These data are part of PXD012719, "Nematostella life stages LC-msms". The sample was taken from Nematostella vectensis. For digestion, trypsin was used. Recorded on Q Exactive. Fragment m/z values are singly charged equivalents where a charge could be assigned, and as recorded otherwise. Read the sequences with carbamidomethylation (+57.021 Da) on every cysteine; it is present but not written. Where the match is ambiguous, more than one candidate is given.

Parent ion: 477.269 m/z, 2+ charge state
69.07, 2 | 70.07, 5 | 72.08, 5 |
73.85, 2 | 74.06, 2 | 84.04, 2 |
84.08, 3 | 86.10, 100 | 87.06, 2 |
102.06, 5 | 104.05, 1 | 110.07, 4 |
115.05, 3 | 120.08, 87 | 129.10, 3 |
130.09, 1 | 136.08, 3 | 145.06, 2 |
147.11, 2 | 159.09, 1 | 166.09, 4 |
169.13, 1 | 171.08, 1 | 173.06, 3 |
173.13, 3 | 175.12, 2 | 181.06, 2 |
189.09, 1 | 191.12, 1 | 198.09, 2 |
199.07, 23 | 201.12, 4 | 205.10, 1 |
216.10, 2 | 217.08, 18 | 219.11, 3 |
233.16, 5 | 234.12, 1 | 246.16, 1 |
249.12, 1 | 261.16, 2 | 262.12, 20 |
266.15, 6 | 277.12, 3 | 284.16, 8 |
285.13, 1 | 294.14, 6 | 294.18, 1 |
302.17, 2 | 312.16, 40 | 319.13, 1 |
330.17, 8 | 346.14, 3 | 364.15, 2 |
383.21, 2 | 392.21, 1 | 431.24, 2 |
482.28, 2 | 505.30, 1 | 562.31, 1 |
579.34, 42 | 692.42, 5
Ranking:
#1 [Carbamyl]-AFLPVHAR (0.85)
#2 other (0.15)
Modified residues: carbamylation on the N-terminus | Molecular formula: C44H68N14O10 | Explained intensity: 61% | Backbone bonds with an ion: 7 of 7 | Source protein: Vitellogenin (NEMVEDRAFT_v1g205229, A7S177) | Location: 901-908 | Species: Nematostella vectensis | Neutral mass: 952.523 Da | Order taken from the database: none
Annotation: L/I immonium at 86.10; F immonium at 120.08; y5 at 579.34; b2 at 262.12; y6 at 692.42; V immonium at 72.08; FL-CO internal at 233.16; P immonium at 70.07; H immonium at 110.07; b1 at 115.05; y1 at 175.12; y3 at 383.21; y4 at 482.28; a1 at 87.06; FL internal at 261.16; y5-NH3 at 562.31; a2 at 234.12; y2 at 246.16